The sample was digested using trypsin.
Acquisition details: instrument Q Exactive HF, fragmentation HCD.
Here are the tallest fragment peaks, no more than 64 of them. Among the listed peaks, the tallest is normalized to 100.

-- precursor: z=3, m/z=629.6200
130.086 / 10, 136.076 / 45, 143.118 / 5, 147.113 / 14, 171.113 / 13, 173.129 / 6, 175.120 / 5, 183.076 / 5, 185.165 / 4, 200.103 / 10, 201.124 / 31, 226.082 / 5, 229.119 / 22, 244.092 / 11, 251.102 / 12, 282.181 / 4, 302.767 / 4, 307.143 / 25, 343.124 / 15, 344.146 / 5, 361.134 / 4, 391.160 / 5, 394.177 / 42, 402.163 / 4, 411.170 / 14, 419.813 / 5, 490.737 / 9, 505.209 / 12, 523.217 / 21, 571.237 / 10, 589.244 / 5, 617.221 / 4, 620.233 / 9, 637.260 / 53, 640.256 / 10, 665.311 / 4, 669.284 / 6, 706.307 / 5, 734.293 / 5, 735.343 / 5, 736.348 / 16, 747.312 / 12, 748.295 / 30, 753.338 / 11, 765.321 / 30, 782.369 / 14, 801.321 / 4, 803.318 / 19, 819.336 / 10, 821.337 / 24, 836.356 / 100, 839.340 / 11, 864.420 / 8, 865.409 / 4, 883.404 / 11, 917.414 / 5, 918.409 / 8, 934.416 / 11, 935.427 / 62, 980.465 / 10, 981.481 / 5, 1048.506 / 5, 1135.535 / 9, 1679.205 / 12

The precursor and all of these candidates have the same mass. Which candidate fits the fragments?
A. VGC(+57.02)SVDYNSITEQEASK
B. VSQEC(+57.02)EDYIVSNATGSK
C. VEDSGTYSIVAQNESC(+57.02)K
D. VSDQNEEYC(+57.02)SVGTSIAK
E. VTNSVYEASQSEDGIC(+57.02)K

The peptide is VEDSGTYSIVAQNESC(+57.02)K (C).

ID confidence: high, 99%
Assignments:
147.113 → y1+
307.143 → y2+
394.177 → y3+
523.217 → y4+
637.260 → y5+
765.321 → y6+
836.356 → y7+
935.427 → y8+
1048.506 → y9+
1135.535 → y10+
229.119 → b2+
344.146 → b3+
589.244 → b6+
839.340 → b8+
130.086 → y1-NH3+
505.209 → y4-H2O+
620.233 → y5-NH3+
747.312 → y6-H2O+
748.295 → y6-NH3+
819.336 → y7-NH3+
917.414 → y8-H2O+
918.409 → y8-NH3+
571.237 → b6-H2O+
734.293 → b7-H2O+
821.337 → b8-H2O+
934.416 → b9-H2O+
201.124 → a2+
143.118 → internal VA-CO
171.113 → internal VA
200.103 → internal AQ
226.082 → internal NE-H2O
244.092 → internal NE
251.102 → internal YS
361.134 → internal DSGT
136.076 → immonium Y